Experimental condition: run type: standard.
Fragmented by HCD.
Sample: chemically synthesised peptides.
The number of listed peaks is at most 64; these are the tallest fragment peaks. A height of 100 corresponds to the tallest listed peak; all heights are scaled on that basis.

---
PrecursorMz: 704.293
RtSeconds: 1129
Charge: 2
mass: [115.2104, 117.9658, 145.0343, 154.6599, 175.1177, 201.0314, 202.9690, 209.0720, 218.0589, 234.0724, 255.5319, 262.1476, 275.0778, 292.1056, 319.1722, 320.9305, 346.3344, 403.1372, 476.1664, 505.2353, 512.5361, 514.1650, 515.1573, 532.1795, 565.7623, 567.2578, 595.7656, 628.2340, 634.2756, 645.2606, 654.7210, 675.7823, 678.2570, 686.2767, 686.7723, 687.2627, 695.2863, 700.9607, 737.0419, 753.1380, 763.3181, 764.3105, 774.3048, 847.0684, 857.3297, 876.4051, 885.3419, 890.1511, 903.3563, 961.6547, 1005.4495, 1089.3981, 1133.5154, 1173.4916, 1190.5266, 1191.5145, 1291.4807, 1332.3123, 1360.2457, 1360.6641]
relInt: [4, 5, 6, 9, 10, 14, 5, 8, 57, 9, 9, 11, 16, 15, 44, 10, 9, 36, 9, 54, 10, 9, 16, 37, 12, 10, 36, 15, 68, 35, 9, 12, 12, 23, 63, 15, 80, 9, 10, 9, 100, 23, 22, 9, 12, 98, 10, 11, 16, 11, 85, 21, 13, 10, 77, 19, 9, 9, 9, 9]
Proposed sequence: GC(cam)GQELEEGEGSR, 99%
Mods: carbamidomethylation on C2
Formula: C53H86N18O25S
Explained intensity: 71%
Backbone bonds with an ion: 11 of 12
Labelled peaks: 175.12 (y1), 218.06 (b2), 262.15 (y2), 275.08 (b3), 319.17 (y3), 403.14 (b4), 505.24 (y5), 514.17 (b5-18), 515.16 (b5-17), 532.18 (b5), 567.26 (y10^2), 595.77 (y11^2), 628.23 (b6-17), 634.28 (y6), 645.26 (b6), 675.78 (y12^2), 695.29 (prec-18^2), 763.32 (y7), 774.30 (b7), 876.41 (y8), 885.34 (b8-18), 903.36 (b8), 1005.45 (y9), 1089.40 (b10), 1133.52 (y10), 1173.49 (y11-17), 1190.53 (y11)